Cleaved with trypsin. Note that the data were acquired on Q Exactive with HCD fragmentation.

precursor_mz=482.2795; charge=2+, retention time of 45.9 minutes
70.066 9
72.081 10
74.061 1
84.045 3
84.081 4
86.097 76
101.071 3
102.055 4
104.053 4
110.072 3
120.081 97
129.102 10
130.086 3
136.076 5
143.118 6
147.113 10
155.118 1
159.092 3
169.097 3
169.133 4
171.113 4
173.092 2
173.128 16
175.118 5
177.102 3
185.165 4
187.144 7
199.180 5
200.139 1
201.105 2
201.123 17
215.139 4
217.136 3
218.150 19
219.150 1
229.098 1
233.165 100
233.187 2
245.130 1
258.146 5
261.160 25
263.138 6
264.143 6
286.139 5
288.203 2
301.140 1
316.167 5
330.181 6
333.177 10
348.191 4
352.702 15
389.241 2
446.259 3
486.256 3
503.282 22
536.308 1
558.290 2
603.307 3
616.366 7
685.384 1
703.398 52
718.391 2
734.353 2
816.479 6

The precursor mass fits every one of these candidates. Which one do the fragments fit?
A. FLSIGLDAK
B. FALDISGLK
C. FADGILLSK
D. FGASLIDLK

Final answer: A, FLSIGLDAK.

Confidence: 0.99
Peak annotations: 84.081 [Imm-K-NH3], 86.097 [Imm-L/I], 120.081 [Imm-F], 129.102 [y1-H2O], 130.086 [y1-NH3], 143.118 [IG-CO internal], 147.113 [y1], 171.113 [IG internal], 200.139 [y2-H2O], 201.123 [y2-NH3], 218.150 [y2], 233.165 [a2], 258.146 [SIG internal], 261.160 [b2], 286.139 [GLD internal], 330.181 [b3-H2O], 333.177 [y3], 348.191 [b3], 446.259 [y4], 486.256 [y5-NH3], 503.282 [y5], 616.366 [y6], 685.384 [y7-H2O], 703.398 [y7], 816.479 [y8]